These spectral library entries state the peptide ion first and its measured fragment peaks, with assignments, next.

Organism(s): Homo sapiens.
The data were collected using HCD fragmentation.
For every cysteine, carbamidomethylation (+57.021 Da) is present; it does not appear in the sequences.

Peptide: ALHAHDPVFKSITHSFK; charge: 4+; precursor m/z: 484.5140
m/z 110.072 | intensity 54 | id Imm-H
m/z 120.082 | intensity 30 | id Imm-F
m/z 129.103 | intensity 100 | id y1-H2O
m/z 130.087 | intensity 18 | id y1-NH3
m/z 136.088 | intensity 8
m/z 147.114 | intensity 18 | id y1
m/z 157.135 | intensity 48 | id a2
m/z 169.135 | intensity 69 | id PV-CO internal
m/z 173.130 | intensity 12
m/z 181.110 | intensity 15 | id HA-CO internal
m/z 185.130 | intensity 9 | id b2
m/z 197.130 | intensity 33 | id PV internal
m/z 209.105 | intensity 53 | id HA internal
m/z 225.100 | intensity 12 | id HS internal
m/z 231.100 | intensity 10
m/z 231.150 | intensity 9
m/z 239.115 | intensity 12 | id TH internal
m/z 251.152 | intensity 8 | id LH internal
m/z 251.650 | intensity 13
m/z 253.095 | intensity 29 | id HD internal
m/z 265.648 | intensity 10 | id b5^2
m/z 276.172 | intensity 36 | id y2-H2O
m/z 279.626 | intensity 7
m/z 294.183 | intensity 14 | id y2
m/z 304.179 | intensity 25 | id b3-H2O
m/z 306.121 | intensity 8
m/z 315.165 | intensity 9
m/z 322.189 | intensity 41 | id b3
m/z 323.162 | intensity 18 | id b6^2
m/z 324.130 | intensity 21 | id AHD internal
m/z 326.148 | intensity 7 | id THS internal
m/z 328.153 | intensity 30
m/z 344.200 | intensity 9 | id PVF internal
m/z 352.128 | intensity 14
m/z 371.687 | intensity 11 | id b7^2
m/z 381.216 | intensity 32 | id y3
m/z 393.227 | intensity 24 | id b4
m/z 421.223 | intensity 9 | id b8^2
m/z 430.915 | intensity 8 | id y11^3
m/z 431.249 | intensity 9 | id y11^3 13C
m/z 439.233 | intensity 9 | id SITH internal
m/z 443.181 | intensity 15
m/z 461.192 | intensity 63 | id HAHD internal
m/z 500.265 | intensity 12 | id y4-H2O
m/z 502.295 | intensity 11 | id a5
m/z 518.275 | intensity 20 | id y4
m/z 526.264 | intensity 11
m/z 530.289 | intensity 13 | id b5
m/z 547.807 | intensity 14 | id y9^2
m/z 601.314 | intensity 8 | id y5-H2O
m/z 619.323 | intensity 33 | id y5
m/z 627.307 | intensity 8 | id b6-H2O
m/z 645.314 | intensity 45 | id b6
m/z 645.866 | intensity 9 | id y11^2
m/z 655.320 | intensity 9
m/z 657.316 | intensity 8
m/z 714.403 | intensity 8 | id y6-H2O
m/z 732.407 | intensity 16 | id y6
m/z 783.418 | intensity 8
m/z 801.429 | intensity 20 | id y7-H2O
m/z 819.441 | intensity 59 | id y7
m/z 947.536 | intensity 12 | id y8
m/z 948.525 | intensity 12
m/z 1094.604 | intensity 12 | id y9
Estimated confidence: confident, 99%

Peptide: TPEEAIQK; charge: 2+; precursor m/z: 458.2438
m/z 110.072 | intensity 2
m/z 129.103 | intensity 15 | id y1-H2O
m/z 130.086 | intensity 6 | id y1-NH3
m/z 136.076 | intensity 18
m/z 147.113 | intensity 11 | id y1
m/z 149.045 | intensity 2
m/z 167.055 | intensity 5
m/z 171.113 | intensity 12 | id a2
m/z 175.119 | intensity 6
m/z 199.108 | intensity 15 | id b2
m/z 221.084 | intensity 2
m/z 223.107 | intensity 6
m/z 225.043 | intensity 8
m/z 227.102 | intensity 6 | id PE internal
m/z 231.018 | intensity 2
m/z 239.095 | intensity 9
m/z 240.135 | intensity 2
m/z 242.150 | intensity 1 | id IQ internal
m/z 251.102 | intensity 3
m/z 257.160 | intensity 4 | id y2-H2O
m/z 258.144 | intensity 7 | id y2-NH3
m/z 275.170 | intensity 5 | id y2
m/z 295.103 | intensity 4
m/z 299.063 | intensity 10
m/z 310.138 | intensity 2 | id b3-H2O
m/z 312.120 | intensity 1 | id EEA-H2O internal
m/z 313.188 | intensity 1 | id AIQ internal
m/z 328.151 | intensity 2 | id b3
m/z 330.127 | intensity 2 | id EEA internal
m/z 356.145 | intensity 4 | id PEE internal
m/z 386.968 | intensity 2
m/z 388.257 | intensity 2 | id y3
m/z 397.206 | intensity 1
m/z 398.714 | intensity 4 | id y7-H2O^2
m/z 399.204 | intensity 2 | id y7-NH3^2
m/z 404.189 | intensity 2
m/z 407.719 | intensity 100 | id y7^2
m/z 425.202 | intensity 1
m/z 427.182 | intensity 9 | id PEEA internal
m/z 449.236 | intensity 6 | id precursor-H2O^2
m/z 510.220 | intensity 5 | id b5-H2O
m/z 512.275 | intensity 2
m/z 519.242 | intensity 2
m/z 519.750 | intensity 2
m/z 528.230 | intensity 5 | id b5
m/z 540.265 | intensity 7 | id PEEAI internal
m/z 547.752 | intensity 16
m/z 549.311 | intensity 2
m/z 562.796 | intensity 2
m/z 565.296 | intensity 3
m/z 588.336 | intensity 19 | id y5
m/z 594.296 | intensity 2
m/z 594.628 | intensity 2
m/z 623.296 | intensity 2
m/z 641.316 | intensity 3 | id b6
m/z 643.351 | intensity 2
m/z 664.367 | intensity 2
m/z 668.322 | intensity 2 | id PEEAIQ internal
m/z 699.366 | intensity 9 | id y6-H2O
m/z 717.378 | intensity 37 | id y6
m/z 719.392 | intensity 1
m/z 772.395 | intensity 5
m/z 814.432 | intensity 14 | id y7
m/z 840.241 | intensity 1
Estimated confidence: confident, 99%

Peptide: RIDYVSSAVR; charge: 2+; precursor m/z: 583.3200
m/z 112.088 | intensity 4 | id Imm-R-NH3
m/z 116.071 | intensity 3
m/z 140.082 | intensity 3
m/z 142.099 | intensity 6
m/z 157.109 | intensity 11 | id y1-H2O
m/z 158.094 | intensity 14 | id y1-NH3
m/z 171.150 | intensity 24
m/z 175.120 | intensity 55 | id y1
m/z 183.150 | intensity 7
m/z 196.967 | intensity 8
m/z 199.145 | intensity 4
m/z 213.994 | intensity 9
m/z 225.173 | intensity 15
m/z 242.199 | intensity 3 | id a2
m/z 255.021 | intensity 10
m/z 256.004 | intensity 26
m/z 257.162 | intensity 9 | id y2-NH3
m/z 266.000 | intensity 14
m/z 270.194 | intensity 3 | id b2
m/z 273.031 | intensity 3
m/z 274.016 | intensity 20
m/z 279.021 | intensity 9
m/z 284.011 | intensity 78
m/z 284.041 | intensity 3
m/z 297.031 | intensity 19
m/z 313.236 | intensity 6
m/z 315.042 | intensity 100
m/z 329.194 | intensity 4
m/z 367.211 | intensity 4 | id b3-H2O
m/z 368.196 | intensity 11 | id b3-NH3
m/z 385.222 | intensity 64 | id b3
m/z 409.953 | intensity 9
m/z 453.979 | intensity 12
m/z 455.970 | intensity 4
m/z 471.991 | intensity 27
m/z 479.971 | intensity 9
m/z 481.989 | intensity 3
m/z 496.998 | intensity 17
m/z 506.983 | intensity 3
m/z 507.978 | intensity 7
m/z 519.291 | intensity 3 | id y5
m/z 520.999 | intensity 4
m/z 548.286 | intensity 9 | id b4
m/z 574.812 | intensity 9 | id precursor-NH3^2
m/z 577.338 | intensity 3
m/z 618.362 | intensity 7 | id y6
m/z 647.357 | intensity 3 | id b5
m/z 686.349 | intensity 18
m/z 692.365 | intensity 17
m/z 734.388 | intensity 3 | id b6
m/z 764.406 | intensity 3 | id y7-NH3
m/z 781.426 | intensity 52 | id y7
m/z 803.408 | intensity 4 | id b7-H2O
m/z 804.399 | intensity 3 | id b7-NH3
m/z 821.421 | intensity 10 | id b7
m/z 864.463 | intensity 8 | id a8
m/z 875.437 | intensity 7 | id b8-NH3
m/z 892.456 | intensity 22 | id b8
m/z 896.450 | intensity 14 | id y8
m/z 963.534 | intensity 14 | id a9
m/z 991.534 | intensity 11 | id b9
m/z 1009.532 | intensity 15 | id y9
m/z 1106.599 | intensity 4
m/z 1107.587 | intensity 3
Estimated confidence: confident, 99%